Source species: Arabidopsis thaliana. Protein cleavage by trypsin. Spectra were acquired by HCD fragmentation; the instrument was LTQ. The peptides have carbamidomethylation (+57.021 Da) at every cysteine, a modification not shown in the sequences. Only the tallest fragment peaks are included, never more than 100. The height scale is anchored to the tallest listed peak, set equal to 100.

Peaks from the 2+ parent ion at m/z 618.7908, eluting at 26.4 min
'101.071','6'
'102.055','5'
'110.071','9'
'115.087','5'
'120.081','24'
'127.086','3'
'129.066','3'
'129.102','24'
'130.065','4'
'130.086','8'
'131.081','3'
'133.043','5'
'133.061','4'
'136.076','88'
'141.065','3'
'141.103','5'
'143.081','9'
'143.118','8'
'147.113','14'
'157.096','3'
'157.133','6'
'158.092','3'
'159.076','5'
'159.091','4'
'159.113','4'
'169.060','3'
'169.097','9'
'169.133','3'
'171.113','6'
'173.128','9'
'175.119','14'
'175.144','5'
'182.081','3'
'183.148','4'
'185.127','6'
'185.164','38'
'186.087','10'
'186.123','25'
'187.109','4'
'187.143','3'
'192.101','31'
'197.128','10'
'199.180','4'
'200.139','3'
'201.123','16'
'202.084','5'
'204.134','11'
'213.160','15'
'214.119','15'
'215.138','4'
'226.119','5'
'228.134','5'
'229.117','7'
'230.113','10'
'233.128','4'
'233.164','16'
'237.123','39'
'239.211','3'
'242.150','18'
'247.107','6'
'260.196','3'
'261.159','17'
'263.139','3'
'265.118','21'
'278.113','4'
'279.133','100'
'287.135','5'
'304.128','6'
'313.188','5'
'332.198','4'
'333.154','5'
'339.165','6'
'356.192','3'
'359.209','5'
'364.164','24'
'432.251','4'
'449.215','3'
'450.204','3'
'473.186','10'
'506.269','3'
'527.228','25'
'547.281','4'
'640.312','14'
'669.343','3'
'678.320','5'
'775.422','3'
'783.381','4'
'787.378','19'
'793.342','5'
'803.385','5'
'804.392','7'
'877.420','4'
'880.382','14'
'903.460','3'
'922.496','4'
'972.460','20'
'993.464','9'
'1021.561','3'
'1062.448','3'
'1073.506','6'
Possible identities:
#1 YTGQFLYCGK: almost certain, 99%
Modified residues: only the fixed ones
Cleavages seen: 8 of 9
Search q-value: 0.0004
Order not shown by the fragments: G3-Q4
Peak annotations: 136.076 [imm. Y] | 237.123 [a2] | 527.228 [y4] | 186.123 [y2-H2O] | 364.164 [y3] | 120.081 [imm. F] | 129.102 [y1-H2O] | 265.118 [b2] | 972.460 [y8] | 787.378 [y6] | 147.113 [y1] | 640.312 [y5] | 204.134 [y2] | 130.086 [y1-NH3] | 1073.506 [y9] | 101.071 [imm. Q] | 247.107 [b2-H2O] | 304.128 [b3-H2O] | 287.135 [internal-TGQ] | 133.043 [imm. C(cam)] | 333.154 [internal-GQF] | 187.109 [y2-NH3]